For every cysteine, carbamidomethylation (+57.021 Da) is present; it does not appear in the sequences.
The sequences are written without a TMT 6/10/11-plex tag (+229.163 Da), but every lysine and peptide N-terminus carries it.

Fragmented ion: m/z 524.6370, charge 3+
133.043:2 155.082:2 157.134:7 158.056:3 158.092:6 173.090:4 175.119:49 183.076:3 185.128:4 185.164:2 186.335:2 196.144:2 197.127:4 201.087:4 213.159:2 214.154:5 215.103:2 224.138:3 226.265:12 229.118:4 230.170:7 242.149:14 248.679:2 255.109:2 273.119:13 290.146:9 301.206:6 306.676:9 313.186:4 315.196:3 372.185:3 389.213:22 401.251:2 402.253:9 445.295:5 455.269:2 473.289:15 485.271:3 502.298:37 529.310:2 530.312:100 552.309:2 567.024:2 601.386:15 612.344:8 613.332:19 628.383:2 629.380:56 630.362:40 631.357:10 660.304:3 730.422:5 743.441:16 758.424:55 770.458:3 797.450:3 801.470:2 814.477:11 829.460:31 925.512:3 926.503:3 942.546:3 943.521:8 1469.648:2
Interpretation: ATAGVEALQLVDR
Confidence: very strong, 99%
PTMs: only the fixed ones; Elemental formula: C65[13C]4H119N18[15N]O22; Matched intensity: 90%; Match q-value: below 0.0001; Source protein: Prolyl 3-hydroxylase 2 (P3H2, Q8IVL5); Residues: 193-205; Organism: Homo sapiens; Residues the ladder does not order: none
Ion assignments:
133.043 2 ?
155.082 2 internal-TA-H2O
157.134 7 internal-AL-CO
158.056 3 ?
158.092 6 y1-NH3
173.090 4 internal-TA
175.119 49 y1
183.076 3 internal-EA-H2O
185.128 4 internal-AL
185.164 2 internal-LV-CO
186.335 2 ?
196.144 2 ?
197.127 4 ?
201.087 4 internal-EA
213.159 2 internal-LV
214.154 5 internal-LQ-CO
215.103 2 internal-VD
224.138 3 ?
226.265 12 ?
229.118 4 internal-VE
230.170 7 cleaved tag
242.149 14 internal-LQ
248.679 2 ?
255.109 2 ?
273.119 13 y2-NH3
290.146 9 y2
301.206 6 b1
306.676 9 y5-H2O^2
313.186 4 internal-ALQ
315.196 3 ?
372.185 3 y3-NH3
389.213 22 y3
401.251 2 ?
402.253 9 b2
445.295 5 a3
455.269 2 ?
473.289 15 b3
485.271 3 y4-NH3
502.298 37 y4
529.310 2 ?
530.312 100 b4
552.309 2 ?
567.024 2 ?
601.386 15 a5
612.344 8 y5-H2O
613.332 19 y5-NH3
628.383 2 ?
629.380 56 b5
630.362 40 y5
631.357 10 ?
660.304 3 ?
730.422 5 ?
743.441 16 y6
758.424 55 b6
770.458 3 ?
797.450 3 y7-NH3
801.470 2 a7
814.477 11 y7
829.460 31 b7
925.512 3 y8-H2O
926.503 3 y8-NH3
942.546 3 b8
943.521 8 y8
1469.648 2 ?

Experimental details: The sample derives from Homo sapiens. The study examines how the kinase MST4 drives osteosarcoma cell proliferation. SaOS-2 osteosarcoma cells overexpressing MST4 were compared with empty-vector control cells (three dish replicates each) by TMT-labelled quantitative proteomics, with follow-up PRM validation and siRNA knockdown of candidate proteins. Experimental condition: strain: SaOS-2; material: osteosarcoma cells; tmt mix: MST4 overexpression and empty vector control, three replicates each. Protein digestion was performed with trypsin. The spectra come from Orbitrap Fusion, and fragmentation was by HCD.